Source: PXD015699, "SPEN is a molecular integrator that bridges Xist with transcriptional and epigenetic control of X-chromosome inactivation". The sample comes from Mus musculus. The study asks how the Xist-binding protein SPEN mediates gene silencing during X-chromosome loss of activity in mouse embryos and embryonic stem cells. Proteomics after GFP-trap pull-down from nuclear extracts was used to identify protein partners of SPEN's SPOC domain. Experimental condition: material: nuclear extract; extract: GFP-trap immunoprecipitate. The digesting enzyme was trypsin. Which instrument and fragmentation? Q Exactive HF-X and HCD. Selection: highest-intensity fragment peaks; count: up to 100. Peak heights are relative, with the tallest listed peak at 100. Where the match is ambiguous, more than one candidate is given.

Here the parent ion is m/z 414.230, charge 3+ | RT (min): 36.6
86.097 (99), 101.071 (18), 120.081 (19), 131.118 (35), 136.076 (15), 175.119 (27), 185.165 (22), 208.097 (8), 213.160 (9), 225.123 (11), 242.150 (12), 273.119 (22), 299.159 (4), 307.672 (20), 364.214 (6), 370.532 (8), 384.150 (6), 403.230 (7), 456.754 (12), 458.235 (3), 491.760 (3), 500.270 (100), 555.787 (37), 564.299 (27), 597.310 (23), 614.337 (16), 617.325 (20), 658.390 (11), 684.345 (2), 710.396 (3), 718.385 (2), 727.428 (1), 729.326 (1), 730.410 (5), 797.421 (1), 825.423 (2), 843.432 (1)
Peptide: LQSGQIPGRER
Est. probability: 99%
Molecular formula: C51H89N19O17
Calculated monoisotopic mass: 1239.6684 Da
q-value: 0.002
Peak labels: y1 at 175.119, y5 at 614.337, y5(2+) at 307.672, y6 at 727.428, y6(2+) at 364.214, y8(2+) at 456.754, y9(2+) at 500.270, y10(2+) at 564.299, b2 at 242.150, y5-17 at 597.310, y5-17(2+) at 299.159, y6-17 at 710.396, y9-17(2+) at 491.760, y10-17(2+) at 555.787, b2-17 at 225.123, int(QSG) at 273.119, immonium L/I at 86.097, immonium Q at 101.071